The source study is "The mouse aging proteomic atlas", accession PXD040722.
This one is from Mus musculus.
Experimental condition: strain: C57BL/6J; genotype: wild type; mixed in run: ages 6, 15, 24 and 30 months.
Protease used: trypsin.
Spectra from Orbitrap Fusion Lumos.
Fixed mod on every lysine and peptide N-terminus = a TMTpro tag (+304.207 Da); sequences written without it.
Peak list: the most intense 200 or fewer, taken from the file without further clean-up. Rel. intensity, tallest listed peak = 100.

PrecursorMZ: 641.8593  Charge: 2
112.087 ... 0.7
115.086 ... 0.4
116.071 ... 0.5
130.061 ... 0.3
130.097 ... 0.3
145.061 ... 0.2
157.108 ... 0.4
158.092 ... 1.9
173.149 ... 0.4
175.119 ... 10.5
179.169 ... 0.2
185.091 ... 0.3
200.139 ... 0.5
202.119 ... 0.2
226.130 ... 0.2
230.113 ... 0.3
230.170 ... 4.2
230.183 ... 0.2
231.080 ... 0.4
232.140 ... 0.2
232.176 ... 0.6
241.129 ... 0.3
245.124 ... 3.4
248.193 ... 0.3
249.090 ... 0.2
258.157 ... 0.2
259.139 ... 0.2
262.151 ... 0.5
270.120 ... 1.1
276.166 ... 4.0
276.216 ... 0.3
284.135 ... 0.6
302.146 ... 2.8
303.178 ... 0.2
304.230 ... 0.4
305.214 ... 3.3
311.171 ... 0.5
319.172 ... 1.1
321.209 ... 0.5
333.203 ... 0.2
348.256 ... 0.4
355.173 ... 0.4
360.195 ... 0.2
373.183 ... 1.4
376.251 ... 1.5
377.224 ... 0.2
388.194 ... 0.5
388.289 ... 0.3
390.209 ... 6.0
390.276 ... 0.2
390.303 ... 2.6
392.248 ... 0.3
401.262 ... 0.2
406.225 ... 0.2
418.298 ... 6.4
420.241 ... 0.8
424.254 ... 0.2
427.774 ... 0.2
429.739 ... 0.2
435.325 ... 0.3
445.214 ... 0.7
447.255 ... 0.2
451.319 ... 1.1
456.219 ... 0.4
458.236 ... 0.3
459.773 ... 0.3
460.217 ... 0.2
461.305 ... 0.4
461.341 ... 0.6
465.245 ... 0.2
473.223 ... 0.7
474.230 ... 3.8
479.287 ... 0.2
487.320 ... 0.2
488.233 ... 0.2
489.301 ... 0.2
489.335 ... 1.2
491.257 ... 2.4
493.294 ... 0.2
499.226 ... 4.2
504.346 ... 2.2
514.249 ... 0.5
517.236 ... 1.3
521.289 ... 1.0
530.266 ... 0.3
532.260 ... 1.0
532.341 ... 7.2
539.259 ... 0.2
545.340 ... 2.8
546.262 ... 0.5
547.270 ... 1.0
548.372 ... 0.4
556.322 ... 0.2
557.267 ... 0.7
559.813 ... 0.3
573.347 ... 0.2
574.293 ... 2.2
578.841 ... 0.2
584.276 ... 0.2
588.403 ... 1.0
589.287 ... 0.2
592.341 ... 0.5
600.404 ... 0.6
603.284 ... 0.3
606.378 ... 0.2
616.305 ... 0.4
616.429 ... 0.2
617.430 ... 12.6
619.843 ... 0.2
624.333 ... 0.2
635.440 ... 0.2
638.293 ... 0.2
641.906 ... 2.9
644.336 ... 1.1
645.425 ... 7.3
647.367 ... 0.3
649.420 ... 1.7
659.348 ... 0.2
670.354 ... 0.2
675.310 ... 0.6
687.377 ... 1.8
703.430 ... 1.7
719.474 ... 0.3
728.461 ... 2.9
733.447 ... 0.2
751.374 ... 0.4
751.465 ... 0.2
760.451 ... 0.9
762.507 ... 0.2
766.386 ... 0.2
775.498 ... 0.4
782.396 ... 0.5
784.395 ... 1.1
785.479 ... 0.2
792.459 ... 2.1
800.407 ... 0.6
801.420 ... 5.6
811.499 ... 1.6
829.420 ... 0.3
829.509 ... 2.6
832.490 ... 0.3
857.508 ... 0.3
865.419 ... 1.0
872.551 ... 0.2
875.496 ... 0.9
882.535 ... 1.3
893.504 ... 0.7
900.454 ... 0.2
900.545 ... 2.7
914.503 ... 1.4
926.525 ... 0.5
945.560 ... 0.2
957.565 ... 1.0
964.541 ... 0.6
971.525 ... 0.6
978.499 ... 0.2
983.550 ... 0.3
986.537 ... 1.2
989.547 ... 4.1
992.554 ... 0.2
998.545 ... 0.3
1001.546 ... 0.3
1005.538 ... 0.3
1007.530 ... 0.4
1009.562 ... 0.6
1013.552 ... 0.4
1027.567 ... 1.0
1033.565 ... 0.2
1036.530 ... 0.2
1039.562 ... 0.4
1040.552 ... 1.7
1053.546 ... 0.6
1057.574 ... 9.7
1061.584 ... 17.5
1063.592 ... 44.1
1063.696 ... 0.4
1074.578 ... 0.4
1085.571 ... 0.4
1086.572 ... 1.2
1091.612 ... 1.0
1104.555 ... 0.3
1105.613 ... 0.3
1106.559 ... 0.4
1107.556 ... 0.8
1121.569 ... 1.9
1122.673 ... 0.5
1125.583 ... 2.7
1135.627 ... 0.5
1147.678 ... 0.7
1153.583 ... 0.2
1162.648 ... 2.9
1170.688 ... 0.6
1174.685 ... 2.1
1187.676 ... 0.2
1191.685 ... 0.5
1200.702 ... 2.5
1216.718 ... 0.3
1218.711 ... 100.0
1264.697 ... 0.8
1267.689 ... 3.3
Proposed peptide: LNIM[Oxidation]TAGSR
Est. probability: 0.99
Other candidates: none close
Modifications: oxidation on M4 | Theoretical neutral mass: 1281.7036 Da | Share of listed intensity explained: 27% | Taxon: Mus musculus | Measured neutral mass: 1281.704 Da | Order taken from the database: none
Peaks accounted for:
R-17 immonium 112.087
y1-18 157.108
y1-17 158.092
y1 175.119
TAG internal 230.113
y2-17 245.124
y2 262.151
y3-17 302.146
intact tag 305.214
y3 319.172
y4-17 373.183
y4 390.209
a1 390.303
b1 418.298
y5-17 474.230
y5 491.257
a2 504.346
b2 532.341
y6-64 574.293
a3 617.430
y6 638.293
b3 645.425
y7-64 687.377
b4-64 728.461
y7 751.374
b4 792.459
y8-64 801.420
b5-64 829.509
y8 865.419
b5-18 875.496
b5 893.504
b6-64 900.545
b7-64 957.565
b6 964.541